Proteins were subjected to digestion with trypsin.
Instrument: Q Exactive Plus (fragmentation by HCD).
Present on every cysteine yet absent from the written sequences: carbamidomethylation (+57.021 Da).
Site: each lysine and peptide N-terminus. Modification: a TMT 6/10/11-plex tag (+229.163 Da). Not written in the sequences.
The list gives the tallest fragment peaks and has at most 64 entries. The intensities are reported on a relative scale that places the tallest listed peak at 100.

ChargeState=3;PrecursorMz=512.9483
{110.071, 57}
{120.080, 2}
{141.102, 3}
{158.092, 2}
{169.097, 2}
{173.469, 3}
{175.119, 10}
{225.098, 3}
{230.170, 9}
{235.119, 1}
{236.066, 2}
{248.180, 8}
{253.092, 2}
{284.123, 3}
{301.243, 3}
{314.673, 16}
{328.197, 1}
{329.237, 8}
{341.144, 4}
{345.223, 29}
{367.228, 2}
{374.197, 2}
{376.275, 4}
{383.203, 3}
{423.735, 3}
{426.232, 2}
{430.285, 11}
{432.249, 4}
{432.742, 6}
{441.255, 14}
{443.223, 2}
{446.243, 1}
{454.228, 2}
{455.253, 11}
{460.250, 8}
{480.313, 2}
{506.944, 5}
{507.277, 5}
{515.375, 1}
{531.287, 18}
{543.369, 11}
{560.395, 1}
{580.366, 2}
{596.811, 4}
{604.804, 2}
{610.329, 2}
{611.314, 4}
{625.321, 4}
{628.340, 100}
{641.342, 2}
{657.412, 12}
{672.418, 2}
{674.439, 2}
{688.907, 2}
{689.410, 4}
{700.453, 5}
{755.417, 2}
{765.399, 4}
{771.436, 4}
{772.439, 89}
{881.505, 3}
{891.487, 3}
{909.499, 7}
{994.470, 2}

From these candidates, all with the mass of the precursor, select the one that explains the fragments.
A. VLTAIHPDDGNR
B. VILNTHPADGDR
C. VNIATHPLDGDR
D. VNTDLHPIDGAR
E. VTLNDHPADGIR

Best fit: E
Per candidate, the matched b and y ions number 5 for A, 3 for B, 3 for C, 11 for D and 19 for E.

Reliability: near certain, 99%
Identified fragments: {"y6": 628.34, "b5": 772.44, "H immonium": 110.07, "y3": 345.22, "y5": 531.29, "y6²⁺": 314.67, "b4": 657.41, "b2": 430.29, "b6²⁺": 455.25, "b3": 543.37, "y1": 175.12, "cleaved tag": 230.17, "y4": 460.25, "b1": 329.24, "b6": 909.50, "parent-NH3³⁺": 507.28, "parent-H2O³⁺": 506.94, "b10²⁺": 625.32, "y6-NH3": 611.31, "y7": 765.40, "int(PADG)": 341.14, "b9²⁺": 596.81, "a6": 881.51, "y7²⁺": 383.20, "int(DH-CO)": 225.10, "a1": 301.24, "int(PAD)": 284.12, "int(PA-CO)": 141.10, "b6-H2O": 891.49, "b5-NH3": 755.42, "y1-NH3": 158.09, "int(PA)": 169.10, "y7-H2O²⁺": 374.20, "y6-H2O": 610.33, "y11²⁺": 604.80, "int(PADGI)": 454.23, "y4-NH3": 443.22, "int(DH)": 253.09, "y9": 994.47, "a3": 515.38, "b6-H2O²⁺": 446.24, "y3-NH3": 328.20, "int(HP)": 235.12}